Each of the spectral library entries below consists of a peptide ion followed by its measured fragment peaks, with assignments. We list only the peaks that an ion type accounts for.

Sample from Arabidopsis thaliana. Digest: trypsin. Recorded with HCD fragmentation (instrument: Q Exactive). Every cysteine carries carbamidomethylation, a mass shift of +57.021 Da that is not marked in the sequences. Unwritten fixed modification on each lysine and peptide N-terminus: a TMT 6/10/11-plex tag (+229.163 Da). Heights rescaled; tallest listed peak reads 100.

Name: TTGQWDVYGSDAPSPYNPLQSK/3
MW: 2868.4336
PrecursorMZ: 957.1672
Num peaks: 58
136.078 52 immonium Y
157.100 9 internal-PS-CO
159.095 12 immonium W
167.085 9 internal-PS-H2O
183.152 10 internal-PL-CO
185.096 10 internal-PS
211.149 5 internal-PL
212.106 4 internal-NP
221.097 8 internal-YG
230.174 28 whole tag
233.132 21 internal-PY-CO
242.082 4 internal-GSD-H2O
260.094 5 internal-GSD
261.128 18 internal-PY
278.118 4 internal-YN
302.119 13 internal-WD
325.195 4 internal-NPL
331.225 8 b1
339.210 4 internal-PLQ
375.173 31 internal-PYN
376.282 26 y1
401.263 8 y5^2
423.158 11 internal-YGSD
432.274 8 b2
445.217 4 internal-PSPY
458.286 4 y6^2
463.316 47 y2
489.296 7 b3
559.262 6 internal-PSPYN
573.364 6 y3-H2O
574.355 10 y3-NH3
588.341 9 y8^2
589.358 8 a4
591.378 37 y3
617.357 45 b4
680.386 6 y10^2
704.464 16 y4
784.498 4 y5-NH3
801.517 100 y5
915.563 21 y6
918.466 97 b6
989.543 5 a7
990.543 5 a7 13C
1017.540 47 b7
1175.681 15 y8
1176.680 20 y8 13C
1177.699 6 y8 13C2
1180.609 11 b8
1181.599 11 b8 13C
1237.645 5 b9
1324.677 4 b10
1342.740 4 y10-NH3
1359.787 20 y10
1360.782 22 y10 13C
1439.696 13 b11
1440.692 21 b11 13C
1510.740 6 b12
1511.722 10 b12 13C
Posterior probability: 99%

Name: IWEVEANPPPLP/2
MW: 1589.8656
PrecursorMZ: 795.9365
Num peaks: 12
211.144 26 y2-H2O
230.170 100 whole tag
343.253 36 b1
405.247 29 y4-H2O
423.257 100 y4
520.305 26 y5
529.328 28 b2
658.371 91 b3
757.447 39 b4
886.480 77 b5
957.518 56 b6
1071.568 68 b7
Posterior probability: 99%

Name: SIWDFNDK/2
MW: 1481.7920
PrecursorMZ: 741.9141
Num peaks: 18
120.083 40 immonium F
159.095 11 immonium W
230.174 100 whole tag
289.213 7 a1
317.207 30 b1
376.281 51 y1
402.298 9 a2
430.293 15 b2
491.308 8 y2
588.383 5 a3
605.352 9 y3
616.368 8 b3
731.406 21 b4
752.426 12 y4
867.448 6 y5
1035.543 4 y6-H2O
1053.528 3 y6
1107.558 4 b7
Posterior probability: 99%